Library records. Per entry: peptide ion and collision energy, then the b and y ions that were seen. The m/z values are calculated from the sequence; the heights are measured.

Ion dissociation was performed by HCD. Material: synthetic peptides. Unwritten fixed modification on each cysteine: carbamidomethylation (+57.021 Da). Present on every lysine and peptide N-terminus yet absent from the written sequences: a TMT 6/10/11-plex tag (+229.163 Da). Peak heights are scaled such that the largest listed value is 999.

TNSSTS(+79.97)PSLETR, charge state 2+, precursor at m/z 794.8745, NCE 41
(276.167, 999) = y2; (175.119, 679) = y1; (702.378, 569) = y6; (619.325, 360) = b4
(532.293, 280) = b3; (331.218, 270) = b1; (445.261, 250) = b2; (720.373, 130) = b5
(405.209, 110) = y3; (518.293, 80) = y4; (605.325, 30) = y5

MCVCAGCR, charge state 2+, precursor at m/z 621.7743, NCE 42
(175.119, 999) = y1; (521.241, 779) = b2; (780.340, 569) = b4; (620.310, 519) = b3
(361.211, 460) = b1; (882.338, 360) = y7; (623.239, 230) = y5; (463.208, 220) = y4
(908.399, 220) = b6; (232.108, 190) = y4++; (851.378, 190) = b5; (392.171, 180) = y3
(722.307, 120) = y6; (335.150, 90) = y2

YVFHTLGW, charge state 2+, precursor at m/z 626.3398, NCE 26
(439.242, 999) = b5++; (524.295, 909) = b7++; (388.718, 480) = b4++; (495.784, 370) = b6++
(776.429, 290) = b4; (639.370, 250) = b3; (877.477, 250) = b5; (262.119, 200) = y2
(205.097, 190) = y1; (375.203, 90) = y3; (492.302, 90) = b2; (613.309, 80) = y5

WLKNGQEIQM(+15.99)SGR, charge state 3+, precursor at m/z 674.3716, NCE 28
(657.882, 999) = b7++; (175.119, 774) = y1; (923.998, 564) = b12++; (714.424, 435) = b8++
(593.361, 370) = b6++; (778.453, 306) = b9++; (529.334, 290) = b2; (443.799, 274) = b3++
(500.821, 226) = b4++; (416.250, 210) = b1; (803.433, 177) = y12++; (707.350, 129) = y6
(746.891, 129) = y11++; (232.140, 97) = y2; (594.266, 81) = y5; (851.971, 81) = b10++
(319.172, 64) = y3; (895.487, 48) = b11++

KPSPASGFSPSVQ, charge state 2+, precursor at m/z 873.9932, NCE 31
(659.382, 999) = b9++; (751.424, 759) = b11++; (587.428, 639) = b1; (430.230, 629) = y4
(615.866, 440) = b8++; (800.959, 290) = b12++; (1317.757, 290) = b9; (246.145, 240) = y2
(147.076, 200) = y1; (542.332, 150) = b7++; (1230.725, 150) = b8; (517.262, 120) = y5
(771.513, 90) = b3; (513.821, 70) = b6++; (1160.558, 70) = y12; (939.603, 60) = b5
(707.908, 50) = b10++; (1026.635, 50) = b6; (1083.656, 50) = b7; (333.177, 30) = y3
(976.473, 30) = y10; (1501.842, 20) = b11; (684.481, 10) = b2; (1600.910, 10) = b12

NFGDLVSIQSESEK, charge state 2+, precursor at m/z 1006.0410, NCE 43
(663.330, 999) = b4; (344.213, 589) = b1; (376.276, 460) = y1; (776.414, 240) = b5
(592.350, 180) = y3; (491.282, 140) = b2; (875.482, 120) = b6; (548.303, 100) = b3
(505.318, 90) = y2; (808.425, 90) = y5; (962.514, 70) = b7; (721.393, 50) = y4
(936.484, 40) = y6; (1136.600, 40) = y8; (1049.568, 20) = y7; (1075.599, 10) = b8
(1203.657, 10) = b9

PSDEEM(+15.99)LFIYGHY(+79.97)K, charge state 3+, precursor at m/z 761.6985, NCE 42
(376.276, 999) = y1; (787.367, 879) = b5; (619.305, 749) = y2; (378.686, 649) = y3++
(529.282, 509) = b3; (658.325, 420) = b4; (813.386, 420) = y4; (407.197, 410) = y4++
(934.403, 400) = b6; (488.728, 250) = y5++; (976.449, 250) = y5; (756.364, 240) = y3
(1047.487, 190) = b7; (414.255, 100) = b2; (1089.533, 70) = y6; (545.270, 60) = y6++
(1194.555, 50) = b8

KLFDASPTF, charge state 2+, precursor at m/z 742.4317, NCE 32
(481.807, 999) = b4++; (560.842, 839) = b6++; (659.892, 689) = b8++; (1120.677, 609) = b6
(364.187, 460) = y3; (962.608, 380) = b4; (517.326, 300) = b5++; (1033.645, 280) = b5
(587.428, 170) = b1; (267.134, 160) = y2; (609.368, 120) = b7++; (700.512, 90) = b2
(451.219, 70) = y4; (847.581, 70) = b3; (166.086, 50) = y1

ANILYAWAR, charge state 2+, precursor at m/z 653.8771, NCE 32
(875.519, 999) = b6; (175.119, 849) = y1; (641.418, 559) = b4; (804.482, 500) = b5
(1006.547, 420) = y8; (528.334, 370) = b3; (301.207, 330) = b1; (779.420, 300) = y6
(1132.635, 250) = b8; (1061.598, 230) = b7; (666.336, 220) = y5; (892.504, 140) = y7
(503.272, 110) = y4; (246.156, 80) = y2; (432.235, 70) = y3

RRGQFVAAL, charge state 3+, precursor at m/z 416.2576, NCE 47
(132.102, 999) = y1; (364.230, 615) = b4++; (437.764, 512) = b5++; (300.201, 282) = b3++
(487.298, 205) = b6++; (203.139, 154) = y2; (386.271, 102) = b1; (271.690, 77) = b2++
(727.452, 51) = b4; (874.521, 51) = b5; (522.817, 26) = b7++; (599.394, 26) = b3

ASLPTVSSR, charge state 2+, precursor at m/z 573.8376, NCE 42
(501.323, 999) = b3; (388.239, 689) = b2; (175.119, 579) = y1; (699.424, 509) = b5
(646.352, 440) = y6; (301.207, 330) = b1; (846.468, 260) = y8; (262.151, 110) = y2
(759.436, 110) = y7; (349.183, 100) = y3; (798.492, 100) = b6; (448.251, 60) = y4
(885.524, 60) = b7; (549.299, 50) = y5; (598.376, 40) = b4

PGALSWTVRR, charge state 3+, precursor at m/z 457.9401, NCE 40
(455.282, 999) = b3; (175.119, 969) = y1; (459.269, 390) = y7++; (384.244, 380) = b2
(568.366, 360) = b4; (655.398, 270) = b5; (331.220, 110) = y2; (531.336, 90) = y4
(359.211, 80) = y5++; (430.288, 80) = y3; (599.351, 70) = b9++; (717.415, 60) = y5
(804.448, 60) = y6; (523.299, 50) = y9++; (266.172, 40) = y4++; (402.727, 40) = y6++
(1045.590, 40) = y9; (494.788, 30) = y8++; (841.477, 30) = b6; (917.532, 30) = y7
(942.525, 30) = b7; (215.648, 20) = y3++; (166.114, 10) = y2++; (327.223, 10) = b1
(988.569, 10) = y8

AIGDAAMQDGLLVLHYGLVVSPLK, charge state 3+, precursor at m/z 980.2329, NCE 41
(728.414, 999) = b6; (376.276, 759) = y1; (586.413, 699) = y3; (673.445, 629) = y4
(859.455, 619) = b7; (1159.562, 519) = b10; (1272.646, 340) = b11; (586.340, 330) = b4
(657.377, 330) = b5; (301.207, 280) = b1; (772.513, 250) = y5; (1102.540, 210) = b9
(1385.730, 190) = b12; (414.291, 180) = b2; (1041.687, 180) = y8; (871.581, 150) = y6
(987.513, 140) = b8; (1204.750, 130) = y9; (1484.798, 110) = b13; (489.360, 90) = y2
(978.017, 50) = b17++

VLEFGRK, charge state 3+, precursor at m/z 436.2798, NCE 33
(368.737, 999) = y4++; (571.365, 410) = b3; (376.276, 250) = y1; (442.323, 200) = b2
(329.239, 150) = b1; (489.800, 120) = y6++; (466.282, 70) = b6++; (433.258, 30) = y5++
(718.434, 30) = b4; (295.203, 20) = y3++; (775.455, 20) = b5; (266.692, 10) = y2++